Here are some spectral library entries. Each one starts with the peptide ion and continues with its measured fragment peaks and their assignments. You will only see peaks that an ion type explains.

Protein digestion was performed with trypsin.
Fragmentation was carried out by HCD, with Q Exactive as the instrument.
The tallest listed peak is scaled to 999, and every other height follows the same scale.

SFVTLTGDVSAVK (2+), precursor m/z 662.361
120.08 200 immonium F
129.10 63 y1-18
130.09 53 y1-17
147.11 81 y1
173.13 59 internal VT-28
183.11 54 internal VT-18
187.14 91 internal TL-28
201.12 133 internal VT
207.11 999 a2
215.14 58 internal TL
235.11 615 b2
240.13 27 internal VSA-18
246.18 60 y2
258.14 32 internal VSA
274.10 44 internal TGD
317.22 62 y3
334.18 94 b3
373.17 32 internal TGDV
404.25 164 y4
417.21 117 b4-18
435.22 65 b4
503.32 133 y5
530.30 22 b5-18
618.35 28 y6
675.37 206 y7
776.41 326 y8
889.50 148 y9
972.53 41 y10-18
990.55 302 y10
1089.61 91 y11
P(correct): 0.99

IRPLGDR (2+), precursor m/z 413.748
157.11 26 y1-18
158.09 113 y1-17
175.12 712 y1
183.15 149 internal PL-28
211.14 177 internal PL
253.17 999 b2-17
268.17 29 internal PLG
270.19 249 b2
273.12 26 y2-17
279.16 128 y5^2
330.14 40 y3-17
347.17 104 y3
348.69 39 y6-17^2
357.21 46 y6^2
383.19 79 internal PLGD
405.24 25 precursor-17^2
452.33 30 a4
460.25 81 y4
480.33 37 b4
537.35 43 b5
539.30 66 y5-18
540.28 91 y5-17
557.30 927 y5
652.38 235 b6
696.38 58 y6-17
P(correct): 0.99

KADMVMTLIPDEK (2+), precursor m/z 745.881
129.10 633 y1-18
130.09 140 y1-17
147.11 180 y1
182.13 55 b2-18
183.11 31 b2-17
185.09 53 internal PD-28
200.14 113 b2
213.09 160 internal PD
215.14 39 internal TL
258.15 402 y2-18
276.16 426 y2
298.14 53 b3-17
315.17 83 b3
318.11 48 internal ADM
328.17 47 internal MTL-18
332.16 37 internal VMT
342.13 190 internal PDE
346.18 52 internal MTL
391.18 73 y3
417.18 47 internal ADMV
470.23 113 y4-18
488.24 999 y4
517.28 61 a5
545.27 85 b5
583.31 102 y5-18
601.32 109 y5
676.32 45 b6
815.45 117 y7
890.45 113 b8
946.49 89 y8
1003.53 111 b9
P(correct): 0.99